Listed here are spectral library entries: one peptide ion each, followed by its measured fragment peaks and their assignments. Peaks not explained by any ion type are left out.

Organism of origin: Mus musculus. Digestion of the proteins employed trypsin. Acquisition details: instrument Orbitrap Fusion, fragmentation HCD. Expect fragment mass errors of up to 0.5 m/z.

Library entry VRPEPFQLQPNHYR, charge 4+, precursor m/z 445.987
- (120.24 | 42) [imm(F)]
- (175.16 | 16) [y1]
- (239.21 | 32) [b2-NH3]
- (256.20 | 25) [b2]
- (290.40 | 25) [b5(2+)]
- (343.88 | 38) [y5(2+)]
- (353.26 | 17) [b3]
- (454.30 | 14) [a4]
- (482.30 | 91) [b4]
- (483.33 | 27) [b4+i]
- (579.38 | 25) [b5]
- (669.37 | 10) [y5-NH3]
- (686.36 | 100) [y5]
- (687.36 | 41) [y5+i]
- (698.41 | 11) [a6]
- (726.40 | 14) [b6]
- (727.37 | 7) [b6+i]
- (797.40 | 6) [y6-NH3]
- (814.40 | 14) [y6]
- (815.43 | 8) [y6+i]
- (854.47 | 4) [b7]
- (855.51 | 2) [b7+i]
- (927.50 | 6) [y7]
- (1055.48 | 1) [y8]
Confidence: 99%

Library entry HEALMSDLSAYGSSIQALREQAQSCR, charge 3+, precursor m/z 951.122
- (175.08 | 3) [y1]
- (239.17 | 11) [a2]
- (249.11 | 7) [b2-H2O]
- (267.15 | 43) [b2]
- (320.14 | 10) [b3-H2O]
- (338.11 | 15) [b3]
- (423.29 | 3) [a4]
- (451.29 | 15) [b4]
- (452.22 | 4) [b4+i]
- (554.30 | 2) [a5]
- (582.26 | 11) [b5]
- (583.28 | 2) [b5+i]
- (779.99 | 4) [y14-H2O(2+)]
- (784.42 | 6) [b7]
- (785.31 | 2) [b7+i]
- (817.61 | 7) [y15(2+)]
- (897.50 | 3) [b8]
- (934.72 | 11) [y17(2+)]
- (945.34 | 23) [parent-H2O(3+)]
- (978.33 | 22) [y18(2+)]
- (1034.76 | 31) [y19(2+)]
- (1080.78 | 2) [b20(2+)]
- (1092.29 | 19) [y20(2+)]
- (1135.82 | 55) [y21(2+)]
- (1201.40 | 56) [y22(2+)]
- (1257.83 | 37) [y23(2+)]
- (1293.39 | 100) [y24(2+)]
- (1357.91 | 27) [y25(2+)]
Confidence: 99%